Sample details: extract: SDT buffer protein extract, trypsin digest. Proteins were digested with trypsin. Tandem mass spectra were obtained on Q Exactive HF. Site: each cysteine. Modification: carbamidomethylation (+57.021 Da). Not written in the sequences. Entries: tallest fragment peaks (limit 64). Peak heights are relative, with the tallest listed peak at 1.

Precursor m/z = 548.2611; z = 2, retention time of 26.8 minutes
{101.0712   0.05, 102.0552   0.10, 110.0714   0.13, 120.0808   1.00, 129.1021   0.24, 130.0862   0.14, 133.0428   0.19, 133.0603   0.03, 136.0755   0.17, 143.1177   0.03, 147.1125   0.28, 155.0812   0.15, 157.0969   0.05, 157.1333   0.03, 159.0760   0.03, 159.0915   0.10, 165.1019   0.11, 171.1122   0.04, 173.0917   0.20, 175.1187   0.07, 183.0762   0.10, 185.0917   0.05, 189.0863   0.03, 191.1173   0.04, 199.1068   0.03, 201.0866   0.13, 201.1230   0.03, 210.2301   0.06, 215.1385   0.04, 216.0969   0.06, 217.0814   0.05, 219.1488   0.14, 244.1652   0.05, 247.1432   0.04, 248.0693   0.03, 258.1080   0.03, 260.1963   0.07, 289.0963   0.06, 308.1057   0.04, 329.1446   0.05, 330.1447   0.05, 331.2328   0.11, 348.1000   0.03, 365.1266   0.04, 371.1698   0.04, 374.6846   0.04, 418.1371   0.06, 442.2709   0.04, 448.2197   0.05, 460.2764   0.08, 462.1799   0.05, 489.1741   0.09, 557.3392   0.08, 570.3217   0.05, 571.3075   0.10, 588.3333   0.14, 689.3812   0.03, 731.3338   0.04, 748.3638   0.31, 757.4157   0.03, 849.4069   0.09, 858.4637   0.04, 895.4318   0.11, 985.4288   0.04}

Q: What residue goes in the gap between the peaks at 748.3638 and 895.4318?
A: Gap of 147.0680 observed, consistent with residue mass 147.0684 for phenylalanine (F).

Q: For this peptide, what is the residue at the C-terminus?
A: The residue is lysine (K).

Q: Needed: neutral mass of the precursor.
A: It is 1094.508 Da, since (m/z − 1.00728) × 2 gives that value.

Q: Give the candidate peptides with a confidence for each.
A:
1. EAFCQEALK (very high)

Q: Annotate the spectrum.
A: 147.1125: y1; 260.1963: y2; 331.2328: y3; 460.2764: y4; 588.3333: y5; 748.3638: y6; 374.6846: y6(2+); 895.4318: y7; 448.2197: y7(2+); 201.0866: b2; 129.1021: y1-18; 130.0862: y1-17; 570.3217: y5-18; 571.3075: y5-17; 731.3338: y6-17; 183.0762: b2-18; 330.1447: b3-18; 102.0552: a1; 173.0917: a2; 258.1080: int(QE); 289.0963: int(CQ); 308.1057: int(FC); 329.1446: int(QEA); 418.1371: int(CQE); 489.1741: int(CQEA); 101.0712: imm. Q; 120.0808: imm. F; 133.0428: imm. C(cam)